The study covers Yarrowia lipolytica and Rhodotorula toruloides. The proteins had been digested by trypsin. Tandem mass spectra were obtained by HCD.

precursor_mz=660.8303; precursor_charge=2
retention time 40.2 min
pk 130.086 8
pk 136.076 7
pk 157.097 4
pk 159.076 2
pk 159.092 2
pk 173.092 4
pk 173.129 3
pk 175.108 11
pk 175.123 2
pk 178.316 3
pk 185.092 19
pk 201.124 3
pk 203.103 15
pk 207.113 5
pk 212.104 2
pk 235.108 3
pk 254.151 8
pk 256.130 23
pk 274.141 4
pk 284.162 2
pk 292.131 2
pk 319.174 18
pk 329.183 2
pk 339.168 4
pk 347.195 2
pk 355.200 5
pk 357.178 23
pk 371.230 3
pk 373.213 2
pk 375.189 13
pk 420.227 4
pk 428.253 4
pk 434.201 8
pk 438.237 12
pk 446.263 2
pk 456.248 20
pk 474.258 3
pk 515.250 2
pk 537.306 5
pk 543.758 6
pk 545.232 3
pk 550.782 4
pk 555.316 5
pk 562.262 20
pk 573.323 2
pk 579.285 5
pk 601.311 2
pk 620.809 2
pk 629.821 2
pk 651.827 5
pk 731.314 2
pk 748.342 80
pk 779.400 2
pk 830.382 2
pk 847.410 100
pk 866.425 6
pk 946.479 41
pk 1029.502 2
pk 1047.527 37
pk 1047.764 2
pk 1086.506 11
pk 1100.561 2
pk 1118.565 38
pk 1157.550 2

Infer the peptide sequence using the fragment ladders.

The precursor m/z of 660.8303 at charge 2+ translates to a neutral mass of 1319.646 Da.

y series (read from the C-terminus; start 19.018, water plus a proton):
y(n) 319.174: +300.156 = a gap (residues unknown)
y(n) 434.201: +115.027 = D
y(n) 562.262: +128.061 = Q
y(n) 748.342: +186.080 = W
y(n) 847.410: +99.068 = V
y(n) 946.479: +99.069 = V
y(n) 1047.527: +101.048 = T
y(n) 1118.565: +71.038 = A
The whole peptide (MH+) lies 202.09 above the last y ion, matching a gap consistent with A + M, or T + T

From the N-terminus, the b series, with one proton (1.007) as its origin:
b2 203.103: +202.096 = a gap consistent with A + M, or T + T
b3 274.141: +71.038 = A
b4 375.189: +101.048 = T
b5 474.258: +99.069 = V
b6 573.323: +99.065 = V

From these steps alone: [gap 202.096]ATVVWQD[gap 300.156].

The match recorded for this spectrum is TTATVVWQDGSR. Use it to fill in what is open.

TT accounts for the 202.096 gap (calc. 202.095).
GSR accounts for the 300.156 gap (calc. 300.155).
Calculated mass 1319.647 Da; observed 1319.646 Da.

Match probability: 99%
Ion assignments:
- imm. W, 159.092
- int(TA), 173.092
- int(TV-CO), 173.129
- a(2), 175.108
- b(2)-H2O, 185.092
- int(TV), 201.124
- b(2), 203.103
- b(3)-H2O, 256.130
- b(3), 274.141
- y(3), 319.174
- a(4), 347.195
- b(4)-H2O, 357.178
- int(ATVV), 371.230
- int(TATV), 373.213
- b(4), 375.189
- y(4), 434.201
- a(5), 446.263
- b(5)-H2O, 456.248
- b(5), 474.258
- y(5)-NH3, 545.232
- y(10)-H2O++, 550.782
- b(6)-H2O, 555.316
- y(5), 562.262
- b(6), 573.323
- p-H2O++, 651.827
- y(6)-NH3, 731.314
- y(6), 748.342
- y(7)-NH3, 830.382
- y(7), 847.410
- y(8), 946.479
- y(9), 1047.527
- y(10)-H2O, 1100.561
- y(10), 1118.565
Probable second peptide in the scan: YAGYSTC[+125.0477]FRK/2 at m/z 660.80, with b(2) 235.108, b(3) 292.131, y(6) 866.425, y(8) 1086.506, y(9) 1157.550